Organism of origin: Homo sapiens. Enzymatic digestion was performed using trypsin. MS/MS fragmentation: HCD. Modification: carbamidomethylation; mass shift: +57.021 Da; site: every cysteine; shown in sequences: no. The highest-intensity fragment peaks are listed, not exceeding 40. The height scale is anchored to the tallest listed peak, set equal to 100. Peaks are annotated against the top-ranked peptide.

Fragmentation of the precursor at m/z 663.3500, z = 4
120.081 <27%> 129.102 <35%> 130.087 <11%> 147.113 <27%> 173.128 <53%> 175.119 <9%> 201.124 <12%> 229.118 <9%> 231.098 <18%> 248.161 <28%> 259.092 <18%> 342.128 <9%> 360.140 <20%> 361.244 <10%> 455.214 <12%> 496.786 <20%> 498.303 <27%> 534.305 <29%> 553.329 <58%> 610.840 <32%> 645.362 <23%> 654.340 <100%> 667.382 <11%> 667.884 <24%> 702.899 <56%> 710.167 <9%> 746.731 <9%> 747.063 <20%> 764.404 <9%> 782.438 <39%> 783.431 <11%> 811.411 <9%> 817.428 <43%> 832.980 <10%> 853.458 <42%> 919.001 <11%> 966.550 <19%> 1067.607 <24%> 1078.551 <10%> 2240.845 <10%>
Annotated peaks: 120.081 -> F immonium | 173.128 -> a2 | 175.119 -> y1 | 201.124 -> b2 | 496.786 -> y9^2 | 553.329 -> y10^2 | 610.840 -> y11^2 | 667.382 -> y12^2 | 702.899 -> y13^2 | 746.731 -> y21^3 | 747.063 -> y21^3 13C | 817.428 -> y23^3 | 832.980 -> y15^2 | 919.001 -> y17^2
What it could be: {"SIPDGSEKGDFIALDLGGSSFRILR": 0.90}
Modified residues: none | Formula: C117H188N32O38 | Theoretical neutral mass: 2649.3762 Da | Explained intensity: 39% | Bond coverage: 10 of 24 | Species: Homo sapiens